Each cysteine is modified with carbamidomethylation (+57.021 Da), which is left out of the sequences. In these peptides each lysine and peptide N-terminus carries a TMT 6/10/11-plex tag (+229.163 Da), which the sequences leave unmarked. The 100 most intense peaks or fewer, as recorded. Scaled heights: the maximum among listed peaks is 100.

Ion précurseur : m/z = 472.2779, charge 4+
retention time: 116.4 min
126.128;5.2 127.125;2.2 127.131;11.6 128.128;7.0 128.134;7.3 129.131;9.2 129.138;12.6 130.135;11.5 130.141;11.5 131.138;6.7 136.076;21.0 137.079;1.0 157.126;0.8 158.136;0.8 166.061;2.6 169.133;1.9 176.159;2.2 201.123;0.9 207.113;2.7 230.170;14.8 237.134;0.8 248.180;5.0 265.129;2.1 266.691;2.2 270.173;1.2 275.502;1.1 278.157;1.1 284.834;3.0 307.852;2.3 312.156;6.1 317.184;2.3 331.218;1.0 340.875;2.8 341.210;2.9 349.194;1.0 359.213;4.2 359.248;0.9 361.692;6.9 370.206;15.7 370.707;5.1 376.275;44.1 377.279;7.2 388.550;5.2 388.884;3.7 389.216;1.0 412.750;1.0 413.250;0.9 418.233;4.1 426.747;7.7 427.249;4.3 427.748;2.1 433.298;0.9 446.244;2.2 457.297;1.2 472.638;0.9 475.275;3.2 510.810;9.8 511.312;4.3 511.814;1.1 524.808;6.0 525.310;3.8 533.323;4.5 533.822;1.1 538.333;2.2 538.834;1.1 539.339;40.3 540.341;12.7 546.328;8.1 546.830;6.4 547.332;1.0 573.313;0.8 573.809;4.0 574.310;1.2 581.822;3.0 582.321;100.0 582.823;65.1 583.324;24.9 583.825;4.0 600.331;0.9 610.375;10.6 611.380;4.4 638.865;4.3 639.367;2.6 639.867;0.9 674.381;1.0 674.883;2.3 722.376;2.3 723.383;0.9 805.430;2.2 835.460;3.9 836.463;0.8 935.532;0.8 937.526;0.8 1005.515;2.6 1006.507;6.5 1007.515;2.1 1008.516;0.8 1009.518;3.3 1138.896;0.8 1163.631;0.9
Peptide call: ESHRLPVDIAYK
Estimated probability: 99%
Next best: none found
Molecular formula: C80[13C]8H142N20[15N]2O23; Theoretical neutral mass: 1885.0827 Da; Mass error: -0.1 ppm; Cleavages seen: 10 of 11; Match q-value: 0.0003; From protein: Desmoplakin (DSP, P15924); Protein positions: 2382-2393; Organism: Homo sapiens; Neutral mass: 1885.082 Da; Residues the ladder does not order: H3-R4
Identified fragments: 126.128 [tag reporter]; 127.125 [tag reporter]; 127.131 [tag reporter]; 128.128 [tag reporter]; 128.134 [tag reporter]; 129.131 [tag reporter]; 129.138 [tag reporter]; 130.135 [tag reporter]; 130.141 [tag reporter]; 131.138 [tag reporter]; 136.076 [imm Y]; 137.079 [imm Y iso1]; 230.170 [whole tag]; 270.173 [y2++]; 284.834 [b5+++]; 312.156 [internal PVD]; 317.184 [b6+++]; 331.218 [a1]; 359.213 [b1]; 359.248 [y1-NH3]; 361.692 [b4-NH3++]; 370.206 [b4++]; 370.707 [b4++ iso1]; 376.275 [y1]; 377.279 [y1 iso1]; 388.550 [b8+++]; 388.884 [b8+++ iso1]; 389.216 [b8+++ iso2]; 418.233 [b5-NH3++]; 426.747 [b5++]; 427.249 [b5++ iso1]; 427.748 [b5++ iso2]; 446.244 [b2]; 475.275 [b6++]; 524.808 [b7++]; 525.310 [b7++ iso1]; 539.339 [y2]; 540.341 [y2 iso1]; 573.313 [b8-H2O++]; 573.809 [b8-NH3++]; 574.310 [b8-NH3++ iso1]; 582.321 [b8++]; 582.823 [b8++ iso1]; 583.324 [b8++ iso2]; 583.825 [b8++ iso3]; 610.375 [y3]; 611.380 [y3 iso1]; 638.865 [b9++]; 639.367 [b9++ iso1]; 639.867 [b9++ iso2]; 674.381 [b10++]; 722.376 [b4-NH3]; 723.383 [b4-NH3 iso1]; 835.460 [b5-NH3]; 836.463 [b5-NH3 iso1]; 1163.631 [b8]

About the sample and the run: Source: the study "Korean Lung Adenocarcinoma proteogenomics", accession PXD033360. The sample derives from Homo sapiens. Recorded for this sample: material: lung tissue; clinical group: never-smoker lung adenocarcinoma without EGFR or ALK alteration; extract: tryptic peptides, high-pH reversed-phase fraction, global proteome; fraction: 21. Proteins were cut into peptides with trypsin. Instrument: Q Exactive; fragmentation: HCD.